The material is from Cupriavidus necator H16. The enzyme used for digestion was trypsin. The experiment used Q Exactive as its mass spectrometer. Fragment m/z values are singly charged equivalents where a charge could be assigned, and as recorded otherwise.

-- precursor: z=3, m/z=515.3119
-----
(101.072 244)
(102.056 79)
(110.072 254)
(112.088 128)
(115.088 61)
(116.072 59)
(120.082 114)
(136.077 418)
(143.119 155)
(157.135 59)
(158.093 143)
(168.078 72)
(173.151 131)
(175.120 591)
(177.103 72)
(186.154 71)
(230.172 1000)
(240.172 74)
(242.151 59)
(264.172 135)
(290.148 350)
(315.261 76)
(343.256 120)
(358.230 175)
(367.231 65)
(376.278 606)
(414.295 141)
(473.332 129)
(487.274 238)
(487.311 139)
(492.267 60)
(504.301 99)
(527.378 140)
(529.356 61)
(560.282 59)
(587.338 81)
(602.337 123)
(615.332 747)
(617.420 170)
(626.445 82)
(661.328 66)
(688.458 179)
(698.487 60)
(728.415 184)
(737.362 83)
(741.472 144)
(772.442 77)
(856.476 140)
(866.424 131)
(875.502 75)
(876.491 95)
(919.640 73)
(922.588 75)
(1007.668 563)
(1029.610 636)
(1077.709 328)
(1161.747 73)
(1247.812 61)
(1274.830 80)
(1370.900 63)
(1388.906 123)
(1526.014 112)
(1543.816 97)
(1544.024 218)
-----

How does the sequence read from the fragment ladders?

Precursor at m/z 515.3119 and 3+, hence neutral mass 1542.914 Da.

y series, C-terminal residue first, counted from water plus a proton (19.018):
y1 376.278: +357.260 = K(+229.16)
y3 617.420: +241.142 = possibly L/I + Q (order not shown)
y4 688.458: +71.038 = A
Mass difference, last y ion to MH+: 855.46 = an unread stretch

For the b series, read from the N-terminus and start from a proton (1.007):
b1 358.230: +357.223 = Q with the terminal +229.16
b2 487.274: +129.044 = E
b3 615.332: +128.058 = Q
b4 728.415: +113.083 = L/I
b5 856.476: +128.061 = Q

Combined: [TMT6plex]-QEQLQA{241.142}K[TMT6plex]. These steps give only the mass of each gap. Read L as L or I.

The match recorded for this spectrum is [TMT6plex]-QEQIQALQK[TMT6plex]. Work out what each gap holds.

241.142 Da is LQ, whose residues add up to 241.143.
Its calculated mass is 1542.914 Da, and the precursor gives 1542.914.

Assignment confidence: near certain, 99%
Annotated peaks: 230.172 [tag ion], 615.332 [b3], 376.278 [y1], 101.072 [imm Q], 487.274 [b2], 728.415 [b4], 688.458 [y4], 358.230 [b1], 617.420 [y3], 856.476 [b5], 487.311 [y2-NH3], 587.338 [a3], 102.056 [imm E]